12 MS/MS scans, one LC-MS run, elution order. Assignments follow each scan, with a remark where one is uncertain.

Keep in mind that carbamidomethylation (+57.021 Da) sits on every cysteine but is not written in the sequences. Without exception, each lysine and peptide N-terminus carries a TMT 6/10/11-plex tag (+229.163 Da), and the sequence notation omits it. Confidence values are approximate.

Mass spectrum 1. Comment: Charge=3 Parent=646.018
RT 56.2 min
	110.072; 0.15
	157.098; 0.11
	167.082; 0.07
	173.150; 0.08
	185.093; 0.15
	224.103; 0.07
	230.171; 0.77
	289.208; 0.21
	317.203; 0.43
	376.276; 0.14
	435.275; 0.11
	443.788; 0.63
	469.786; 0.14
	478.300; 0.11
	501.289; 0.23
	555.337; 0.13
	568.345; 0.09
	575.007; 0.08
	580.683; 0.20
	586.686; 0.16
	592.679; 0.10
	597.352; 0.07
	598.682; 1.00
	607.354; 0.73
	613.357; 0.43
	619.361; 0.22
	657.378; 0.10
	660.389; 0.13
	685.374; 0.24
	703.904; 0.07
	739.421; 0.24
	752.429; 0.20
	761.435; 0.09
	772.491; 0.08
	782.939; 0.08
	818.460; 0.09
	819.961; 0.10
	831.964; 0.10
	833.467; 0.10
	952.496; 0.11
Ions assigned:
| m/z | ion |
|---|---|
| 376.276 | y(1) |
| 443.788 | y(6)++ |
| 317.203 | b(1) |
| 501.289 | b(3) |
| 685.374 | b(5) |
| 772.491 | y(5)-NH3 |
| 435.275 | y(6)-NH3++ |
| 478.300 | y(7)-H3PO4++ |
| 761.435 | y(13)-H3PO4++ |
| 952.496 | b(8)-H3PO4 |
| 289.208 | a(1) |
| 657.378 | a(5) |
| 613.357 | precursor-H3PO4+++ |
| 230.171 | tag ion |
Sequence: SPSPSPTS[Phospho]PGSLRK
Assignment confidence: 85%
Chemical formula: C75[13C]8H141N20[15N]2O28P
Calculated mass: 1935.0232 Da
Neutral mass: 1935.032 Da

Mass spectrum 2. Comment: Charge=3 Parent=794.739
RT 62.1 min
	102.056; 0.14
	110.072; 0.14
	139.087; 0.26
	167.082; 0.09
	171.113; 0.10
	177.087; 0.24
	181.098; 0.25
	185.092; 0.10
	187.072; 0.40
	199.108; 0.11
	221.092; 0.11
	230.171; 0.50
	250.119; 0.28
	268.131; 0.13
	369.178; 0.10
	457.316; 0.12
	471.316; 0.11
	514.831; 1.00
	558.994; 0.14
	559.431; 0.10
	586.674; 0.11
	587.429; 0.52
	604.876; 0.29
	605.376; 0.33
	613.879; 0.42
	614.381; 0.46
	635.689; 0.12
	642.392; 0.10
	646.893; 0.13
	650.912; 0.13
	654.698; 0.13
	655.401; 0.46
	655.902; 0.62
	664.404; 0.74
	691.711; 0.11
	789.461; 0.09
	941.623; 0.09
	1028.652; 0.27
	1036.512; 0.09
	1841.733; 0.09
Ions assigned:
| m/z | ion |
|---|---|
| 177.087 | y(2) |
| 587.429 | b(1) |
| 941.623 | b(5) |
| 471.316 | b(5)++ |
| 1028.652 | b(6) |
| 514.831 | b(6)++ |
| 613.879 | b(8)++ |
| 664.404 | b(9)++ |
| 604.876 | b(8)-H2O++ |
| 655.401 | b(9)-H2O++ |
| 559.431 | a(1) |
| 167.082 | internal SP-H2O |
| 171.113 | internal PT-CO |
| 181.098 | internal PT-H2O |
| 185.092 | internal SP |
| 187.072 | internal EG |
| 199.108 | internal PT |
| 102.056 | Imm-E |
| 230.171 | tag ion |
| 605.376 | b(8)-H2O++ 13C |
| 614.381 | b(8)++ 13C |
| 655.902 | b(9)-H2O++ 13C |
Sequence: KPASVSPTTPTS[Phospho]PTEGEAS
Assignment confidence: 50%
Runners-up: KPASVSPTT[Phospho]PTSPTEGEAS, 15%; KPASVSPTTPTSPT[Phospho]EGEAS, 10%; KPASVSPTTPT[Phospho]SPTEGEAS, 5%
Neutral mass: 2381.195 Da

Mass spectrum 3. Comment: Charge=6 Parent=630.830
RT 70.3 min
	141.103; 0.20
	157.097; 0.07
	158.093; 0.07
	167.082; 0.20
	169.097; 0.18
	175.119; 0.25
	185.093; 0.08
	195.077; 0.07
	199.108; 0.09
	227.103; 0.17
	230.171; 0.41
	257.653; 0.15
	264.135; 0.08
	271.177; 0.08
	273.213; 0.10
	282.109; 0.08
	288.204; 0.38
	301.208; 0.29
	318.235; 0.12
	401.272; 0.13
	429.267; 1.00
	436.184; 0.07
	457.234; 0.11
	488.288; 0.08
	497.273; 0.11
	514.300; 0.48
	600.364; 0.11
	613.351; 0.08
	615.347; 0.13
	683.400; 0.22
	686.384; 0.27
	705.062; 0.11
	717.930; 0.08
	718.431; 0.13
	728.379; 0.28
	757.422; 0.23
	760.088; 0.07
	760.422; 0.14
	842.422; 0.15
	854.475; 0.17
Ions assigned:
| m/z | ion |
|---|---|
| 175.119 | y(1) |
| 288.204 | y(2) |
| 514.300 | y(4) |
| 257.653 | y(4)++ |
| 615.347 | y(5) |
| 686.384 | y(6) |
| 757.422 | y(7) |
| 854.475 | y(8) |
| 301.208 | b(1) |
| 429.267 | b(2) |
| 613.351 | b(4) |
| 728.379 | b(5) |
| 842.422 | b(6) |
| 158.093 | y(1)-NH3 |
| 271.177 | y(2)-NH3 |
| 497.273 | y(4)-NH3 |
| 273.213 | a(1) |
| 401.272 | a(2) |
| 141.103 | internal AP-CO |
| 157.097 | internal PS-CO |
| 167.082 | internal PS-H2O |
| 169.097 | internal AP |
| 185.093 | internal PS |
| 199.108 | internal TP |
| 227.103 | internal PE |
| 230.171 | tag ion |
Sequence: AQPSDNAPEKGNKSPSPPPDGS[Phospho]PAATPEIR
Assignment confidence: 55%
Runners-up: AQPSDNAPEKGNKSPS[Phospho]PPPDGSPAATPEIR, 20%; AQPSDNAPEKGNKS[Phospho]PSPPPDGSPAATPEIR, 15%
Neutral mass: 3778.936 Da

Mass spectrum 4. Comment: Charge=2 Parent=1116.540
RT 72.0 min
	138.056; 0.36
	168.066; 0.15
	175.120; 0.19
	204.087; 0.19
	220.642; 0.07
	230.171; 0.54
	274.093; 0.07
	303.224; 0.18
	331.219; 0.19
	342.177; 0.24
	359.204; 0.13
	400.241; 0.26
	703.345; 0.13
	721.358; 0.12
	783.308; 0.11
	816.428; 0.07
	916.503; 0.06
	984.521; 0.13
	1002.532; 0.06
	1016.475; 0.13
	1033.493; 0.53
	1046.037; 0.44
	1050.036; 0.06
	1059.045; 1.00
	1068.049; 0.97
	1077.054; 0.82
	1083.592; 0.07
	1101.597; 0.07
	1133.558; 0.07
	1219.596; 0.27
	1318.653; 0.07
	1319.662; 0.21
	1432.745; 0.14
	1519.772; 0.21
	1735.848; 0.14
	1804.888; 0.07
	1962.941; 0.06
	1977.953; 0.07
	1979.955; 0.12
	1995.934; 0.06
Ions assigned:
| m/z | ion |
|---|---|
| 175.120 | y(1) |
| 359.204 | y(3) |
| 1033.493 | y(11) |
| 1219.596 | y(13) |
| 1318.653 | y(14) |
| 331.219 | b(1) |
| 342.177 | y(3)-NH3 |
| 1016.475 | y(11)-NH3 |
| 400.241 | b(2)-H3PO4 |
| 703.345 | b(5)-H3PO4 |
| 783.308 | b(5)-H2O |
| 816.428 | b(6)-H3PO4 |
| 1002.532 | b(8)-H3PO4 |
| 1101.597 | b(9)-H3PO4 |
| 303.224 | a(1) |
| 230.171 | tag ion |
Sequence: TS[Phospho]SESIVSVPASSTSGSPSR
Assignment confidence: 60%
Runners-up: TSS[Phospho]ESIVSVPASSTSGSPSR, 20%; TSSES[Phospho]IVSVPASSTSGSPSR, 5%
Neutral mass: 2231.065 Da

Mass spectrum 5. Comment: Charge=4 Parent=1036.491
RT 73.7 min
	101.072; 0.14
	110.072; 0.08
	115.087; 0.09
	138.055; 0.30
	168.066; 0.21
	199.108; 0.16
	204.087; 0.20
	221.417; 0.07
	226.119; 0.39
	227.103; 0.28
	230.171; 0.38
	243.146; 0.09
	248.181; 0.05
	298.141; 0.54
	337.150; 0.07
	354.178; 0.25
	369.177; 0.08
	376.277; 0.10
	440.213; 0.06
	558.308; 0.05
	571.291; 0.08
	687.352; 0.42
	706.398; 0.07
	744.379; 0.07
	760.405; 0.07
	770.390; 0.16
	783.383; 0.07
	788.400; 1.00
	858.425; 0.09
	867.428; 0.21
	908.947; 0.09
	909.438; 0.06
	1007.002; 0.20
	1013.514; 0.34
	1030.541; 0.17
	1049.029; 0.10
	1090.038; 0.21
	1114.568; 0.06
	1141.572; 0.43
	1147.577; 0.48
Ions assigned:
| m/z | ion |
|---|---|
| 376.277 | y(1) |
| 706.398 | y(4) |
| 1147.577 | y(8) |
| 783.383 | y(12)++ |
| 867.428 | y(14)++ |
| 558.308 | b(3) |
| 687.352 | b(4) |
| 788.400 | b(5) |
| 1013.514 | b(7) |
| 1141.572 | b(8) |
| 858.425 | y(14)-H2O++ |
| 908.947 | y(15)-H3PO4++ |
| 1007.002 | y(17)-H3PO4++ |
| 770.390 | b(5)-H2O |
| 760.405 | a(5) |
| 199.108 | internal TP |
| 226.119 | internal PQ |
| 227.103 | internal PE |
| 298.141 | internal PEA |
| 354.178 | internal PQQ |
| 369.177 | internal PEAA |
| 440.213 | internal PEAAA |
| 101.072 | Imm-Q |
| 110.072 | Imm-H |
| 230.171 | tag ion |
Sequence: AQEETPQQPEAAAAVTT[Phospho]PVT[Phospho]PAGHSHPETNSNEK
Assignment confidence: 70%
Runners-up: AQEETPQQPEAAAAVT[Phospho]TPVT[Phospho]PAGHSHPETNSNEK, 15%
Neutral mass: 4141.935 Da

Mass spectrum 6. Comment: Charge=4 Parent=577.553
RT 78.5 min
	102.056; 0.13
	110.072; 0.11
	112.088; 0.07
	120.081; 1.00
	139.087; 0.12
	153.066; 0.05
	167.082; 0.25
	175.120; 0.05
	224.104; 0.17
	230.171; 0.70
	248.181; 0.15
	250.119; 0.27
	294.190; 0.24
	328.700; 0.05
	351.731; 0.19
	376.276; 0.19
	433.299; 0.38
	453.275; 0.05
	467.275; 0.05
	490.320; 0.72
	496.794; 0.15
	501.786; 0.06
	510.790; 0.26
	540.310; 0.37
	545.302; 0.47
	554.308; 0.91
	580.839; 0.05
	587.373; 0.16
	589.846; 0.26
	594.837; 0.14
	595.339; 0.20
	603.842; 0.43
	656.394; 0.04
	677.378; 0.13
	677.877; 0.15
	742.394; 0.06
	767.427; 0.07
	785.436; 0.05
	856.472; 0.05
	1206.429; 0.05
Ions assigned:
| m/z | ion |
|---|---|
| 376.276 | y(1) |
| 433.299 | y(2) |
| 490.320 | y(3) |
| 587.373 | y(4) |
| 294.190 | y(4)++ |
| 351.731 | b(2)++ |
| 467.275 | b(5)++ |
| 510.790 | b(6)++ |
| 554.308 | b(7)++ |
| 603.842 | b(8)++ |
| 677.378 | b(9)++ |
| 656.394 | y(5)-H3PO4 |
| 328.700 | y(5)-H3PO4++ |
| 785.436 | y(6)-H3PO4 |
| 856.472 | y(7)-H3PO4 |
| 501.786 | b(6)-H2O++ |
| 545.302 | b(7)-H2O++ |
| 594.837 | b(8)-H2O++ |
| 102.056 | Imm-E |
| 120.081 | Imm-F |
| 230.171 | tag ion |
| 595.339 | b(8)-H2O++ 13C |
| 677.877 | b(9)++ 13C |
Sequence: KDSGSSSVFAES[Phospho]PGGK
Assignment confidence: 99%
Chemical formula: C88[13C]12H163N21[15N]3O35P
Calculated mass: 2306.1764 Da
Neutral mass: 2306.183 Da

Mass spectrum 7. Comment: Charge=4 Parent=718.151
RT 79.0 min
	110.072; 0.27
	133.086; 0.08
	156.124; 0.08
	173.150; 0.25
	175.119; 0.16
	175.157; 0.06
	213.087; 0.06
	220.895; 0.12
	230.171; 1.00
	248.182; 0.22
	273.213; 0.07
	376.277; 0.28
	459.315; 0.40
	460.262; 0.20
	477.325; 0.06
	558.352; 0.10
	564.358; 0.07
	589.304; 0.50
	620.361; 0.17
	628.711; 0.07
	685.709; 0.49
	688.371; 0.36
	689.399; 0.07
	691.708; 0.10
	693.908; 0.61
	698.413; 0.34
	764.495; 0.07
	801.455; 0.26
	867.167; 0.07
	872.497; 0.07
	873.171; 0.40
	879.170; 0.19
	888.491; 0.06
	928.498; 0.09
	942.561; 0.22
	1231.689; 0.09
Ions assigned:
| m/z | ion |
|---|---|
| 376.277 | y(1) |
| 459.315 | y(4)++ |
| 460.262 | b(2) |
| 589.304 | b(3) |
| 688.371 | b(4) |
| 801.455 | b(5) |
| 888.491 | b(6) |
| 764.495 | y(8)-H3PO4++ |
| 942.561 | y(12)-H3PO4++ |
| 230.171 | tag ion |
Sequence: TEEVLSPDGSPSKS[Phospho]PSKK
Assignment confidence: 60%
Runners-up: TEEVLSPDGSPS[Phospho]KSPSKK, 15%; TEEVLSPDGS[Phospho]PSKSPSKK, 10%
Neutral mass: 2868.575 Da

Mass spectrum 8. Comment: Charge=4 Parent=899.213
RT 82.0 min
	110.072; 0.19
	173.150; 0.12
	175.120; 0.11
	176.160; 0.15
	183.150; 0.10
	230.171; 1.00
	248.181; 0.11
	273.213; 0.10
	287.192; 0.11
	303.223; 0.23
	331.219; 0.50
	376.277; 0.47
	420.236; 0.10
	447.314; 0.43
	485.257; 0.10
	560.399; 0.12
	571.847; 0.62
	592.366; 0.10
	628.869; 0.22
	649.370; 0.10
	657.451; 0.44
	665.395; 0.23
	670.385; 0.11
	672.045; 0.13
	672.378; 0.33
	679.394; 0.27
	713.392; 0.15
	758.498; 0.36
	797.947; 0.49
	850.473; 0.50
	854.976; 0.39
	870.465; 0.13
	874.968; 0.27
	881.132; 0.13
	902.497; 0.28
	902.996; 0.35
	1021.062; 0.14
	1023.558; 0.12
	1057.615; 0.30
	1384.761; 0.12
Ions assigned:
| m/z | ion |
|---|---|
| 376.277 | y(1) |
| 447.314 | y(2) |
| 560.399 | y(3) |
| 657.451 | y(4) |
| 758.498 | y(5) |
| 1057.615 | y(8) |
| 1384.761 | y(11) |
| 331.219 | b(1) |
| 571.847 | b(6)++ |
| 628.869 | b(7)++ |
| 679.394 | b(8)++ |
| 902.497 | y(15)-H3PO4++ |
| 670.385 | b(8)-H2O++ |
| 797.947 | b(11)-H3PO4++ |
| 303.223 | a(1) |
| 230.171 | tag ion |
| 902.996 | y(15)-H3PO4++ 13C |
Sequence: TPEKLDNTPAS[Phospho]PPRS[Phospho]PTEPSDTPIAK
Assignment confidence: 70%
Runners-up: TPEKLDNT[Phospho]PASPPRS[Phospho]PTEPSDTPIAK, 15%
Neutral mass: 3592.823 Da

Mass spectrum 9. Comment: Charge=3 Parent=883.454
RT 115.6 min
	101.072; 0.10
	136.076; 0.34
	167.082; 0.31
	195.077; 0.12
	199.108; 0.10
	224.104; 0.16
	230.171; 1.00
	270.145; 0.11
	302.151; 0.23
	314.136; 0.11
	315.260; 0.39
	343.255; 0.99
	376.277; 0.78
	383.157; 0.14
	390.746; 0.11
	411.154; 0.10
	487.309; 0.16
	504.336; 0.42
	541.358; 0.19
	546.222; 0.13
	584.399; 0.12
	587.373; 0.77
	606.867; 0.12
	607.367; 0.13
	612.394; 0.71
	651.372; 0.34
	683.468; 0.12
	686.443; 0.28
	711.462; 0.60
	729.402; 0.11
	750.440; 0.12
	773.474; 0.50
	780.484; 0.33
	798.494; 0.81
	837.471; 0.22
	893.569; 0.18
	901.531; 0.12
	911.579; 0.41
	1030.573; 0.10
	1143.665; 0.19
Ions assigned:
| m/z | ion |
|---|---|
| 376.277 | y(1) |
| 504.336 | y(2) |
| 651.372 | y(3) |
| 750.440 | y(4) |
| 837.471 | y(5) |
| 343.255 | b(1) |
| 541.358 | b(3) |
| 612.394 | b(4) |
| 711.462 | b(5) |
| 798.494 | b(6) |
| 911.579 | b(7) |
| 487.309 | y(2)-NH3 |
| 587.373 | y(3)-CH4SO |
| 686.443 | y(4)-CH4SO |
| 773.474 | y(5)-CH4SO |
| 901.531 | y(6)-CH4SO |
| 1030.573 | y(7)-CH4SO |
| 780.484 | b(6)-H2O |
| 893.569 | b(7)-H2O |
| 1143.665 | b(9)-H3PO4 |
| 315.260 | a(1) |
| 584.399 | a(4) |
| 683.468 | a(5) |
| 199.108 | internal PT |
| 270.145 | internal PTA |
| 314.136 | internal PTD |
| 101.072 | Imm-Q |
| 136.076 | Imm-Y |
| 230.171 | tag ion |
Sequence: LPTAVSLYS[Phospho]PTDEQSVM[Oxidation]QK
Assignment confidence: 95%
Chemical formula: C107[13C]8H189N24[15N]2O40PS
Calculated mass: 2647.3222 Da
Neutral mass: 2647.340 Da

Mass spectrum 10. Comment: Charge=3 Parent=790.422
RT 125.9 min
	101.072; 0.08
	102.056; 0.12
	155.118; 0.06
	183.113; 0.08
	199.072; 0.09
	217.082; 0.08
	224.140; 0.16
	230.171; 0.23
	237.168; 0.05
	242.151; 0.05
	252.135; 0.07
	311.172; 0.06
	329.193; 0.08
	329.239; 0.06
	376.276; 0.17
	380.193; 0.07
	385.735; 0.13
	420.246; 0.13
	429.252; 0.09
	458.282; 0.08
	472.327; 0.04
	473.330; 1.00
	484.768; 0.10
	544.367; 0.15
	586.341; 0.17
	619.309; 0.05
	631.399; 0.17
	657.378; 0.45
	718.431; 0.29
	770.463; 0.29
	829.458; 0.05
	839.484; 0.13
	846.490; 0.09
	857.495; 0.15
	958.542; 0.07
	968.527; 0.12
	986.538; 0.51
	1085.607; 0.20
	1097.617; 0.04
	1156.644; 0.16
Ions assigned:
| m/z | ion |
|---|---|
| 376.276 | y(1) |
| 473.330 | y(2) |
| 237.168 | y(2)++ |
| 544.367 | y(3) |
| 631.399 | y(4) |
| 718.431 | y(5) |
| 846.490 | y(6) |
| 329.239 | b(1) |
| 458.282 | b(2) |
| 586.341 | b(3) |
| 657.378 | b(4) |
| 770.463 | b(5) |
| 857.495 | b(6) |
| 986.538 | b(7) |
| 1085.607 | b(8) |
| 1156.644 | b(9) |
| 829.458 | y(6)-NH3 |
| 839.484 | b(6)-H2O |
| 968.527 | b(7)-H2O |
| 958.542 | a(7) |
| 199.072 | internal SE-H2O |
| 217.082 | internal SE |
| 242.151 | internal LQ |
| 101.072 | Imm-Q |
| 102.056 | Imm-E |
| 230.171 | tag ion |
Sequence: VEQALSEVASS[Phospho]LQSSAPK
Assignment confidence: 55%
Runners-up: VEQALSEVAS[Phospho]SLQSSAPK, 40%
Neutral mass: 2368.244 Da

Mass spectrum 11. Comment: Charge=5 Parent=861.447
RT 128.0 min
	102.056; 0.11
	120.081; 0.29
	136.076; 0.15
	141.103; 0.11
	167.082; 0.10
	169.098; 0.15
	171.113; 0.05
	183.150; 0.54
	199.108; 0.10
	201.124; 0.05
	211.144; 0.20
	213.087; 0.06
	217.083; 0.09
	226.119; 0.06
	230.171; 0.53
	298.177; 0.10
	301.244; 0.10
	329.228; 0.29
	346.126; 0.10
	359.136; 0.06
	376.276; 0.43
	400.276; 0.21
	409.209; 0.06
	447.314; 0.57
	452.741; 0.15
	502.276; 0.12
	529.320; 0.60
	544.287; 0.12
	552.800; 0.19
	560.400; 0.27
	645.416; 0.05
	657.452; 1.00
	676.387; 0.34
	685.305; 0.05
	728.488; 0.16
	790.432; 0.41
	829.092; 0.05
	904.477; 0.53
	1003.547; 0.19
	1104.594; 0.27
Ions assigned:
| m/z | ion |
|---|---|
| 376.276 | y(1) |
| 447.314 | y(2) |
| 560.400 | y(3) |
| 657.452 | y(4) |
| 329.228 | y(4)++ |
| 728.488 | y(5) |
| 400.276 | b(2) |
| 529.320 | b(3) |
| 676.387 | b(4) |
| 790.432 | b(5) |
| 904.477 | b(6) |
| 1003.547 | b(7) |
| 1104.594 | b(8) |
| 301.244 | a(1) |
| 141.103 | internal AP-CO |
| 169.098 | internal AP |
| 171.113 | internal TP-CO |
| 183.150 | internal PL-CO |
| 199.108 | internal TP |
| 201.124 | internal VT |
| 211.144 | internal PL |
| 217.083 | internal SE |
| 298.177 | internal VTP |
| 346.126 | internal SEE |
| 645.416 | internal TSVK |
| 685.305 | internal PLSEEE |
| 102.056 | Imm-E |
| 120.081 | Imm-F |
| 230.171 | tag ion |
Sequence: VAEFNNVTPLSEEEVTSVKDM[Oxidation]S[Phospho]PSAETEAPLAK
Assignment confidence: 35%
Runners-up: VAEFNNVTPLSEEEVTSVKDM[Oxidation]SPSAET[Phospho]EAPLAK, 20%; VAEFNNVTPLSEEEVTSVKDM[Oxidation]SPS[Phospho]AETEAPLAK, 10%; VAEFNNVTPLS[Phospho]EEEVTSVKDM[Oxidation]SPSAETEAPLAK, 10%
Neutral mass: 4302.199 Da

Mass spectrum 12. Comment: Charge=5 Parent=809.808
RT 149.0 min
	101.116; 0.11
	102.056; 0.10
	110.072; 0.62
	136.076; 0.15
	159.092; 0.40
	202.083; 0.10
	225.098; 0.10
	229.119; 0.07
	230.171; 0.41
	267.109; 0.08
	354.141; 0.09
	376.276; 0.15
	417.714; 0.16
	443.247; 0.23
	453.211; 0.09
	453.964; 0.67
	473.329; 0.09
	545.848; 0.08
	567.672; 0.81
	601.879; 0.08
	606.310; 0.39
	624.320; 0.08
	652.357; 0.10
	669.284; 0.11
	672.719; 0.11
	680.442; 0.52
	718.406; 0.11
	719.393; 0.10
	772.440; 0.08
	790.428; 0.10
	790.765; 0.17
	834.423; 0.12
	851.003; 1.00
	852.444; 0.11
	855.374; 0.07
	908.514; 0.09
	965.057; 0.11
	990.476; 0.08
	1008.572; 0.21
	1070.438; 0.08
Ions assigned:
| m/z | ion |
|---|---|
| 376.276 | y(1) |
| 545.848 | y(5)++ |
| 680.442 | y(7)++ |
| 453.964 | y(7)+++ |
| 851.003 | y(10)++ |
| 567.672 | y(10)+++ |
| 908.514 | y(11)++ |
| 965.057 | y(12)++ |
| 1008.572 | y(13)++ |
| 672.719 | y(13)+++ |
| 718.406 | y(14)+++ |
| 790.428 | y(16)+++ |
| 443.247 | b(3)-H3PO4 |
| 606.310 | b(4)-H3PO4 |
| 719.393 | b(5)-H3PO4 |
| 202.083 | internal NS |
| 225.098 | internal HS |
| 229.119 | internal LD |
| 267.109 | internal EH |
| 354.141 | internal SEH |
| 453.211 | internal HSLD |
| 102.056 | Imm-E |
| 110.072 | Imm-H |
| 136.076 | Imm-Y |
| 159.092 | Imm-W |
| 230.171 | tag ion |
| 790.765 | y(16)+++ 13C |
Sequence: SGS[Phospho]YLNSSINSAWSEHSLDPEDIRDELKK
Assignment confidence: 55%
Runners-up: S[Phospho]GSYLNSSINSAWSEHSLDPEDIRDELKK, 15%; SGSYLNS[Phospho]SINSAWSEHSLDPEDIRDELKK, 10%; SGSYLNSS[Phospho]INSAWSEHSLDPEDIRDELKK, 5%
Neutral mass: 4044.004 Da

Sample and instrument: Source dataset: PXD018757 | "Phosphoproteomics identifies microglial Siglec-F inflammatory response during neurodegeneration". The sample material stems from Mus musculus. The sample: method: TMT labelled, phosphopeptide enrichment, LC-MS/MS. Digested with trypsin. The technique used to fragment the peptides was HCD.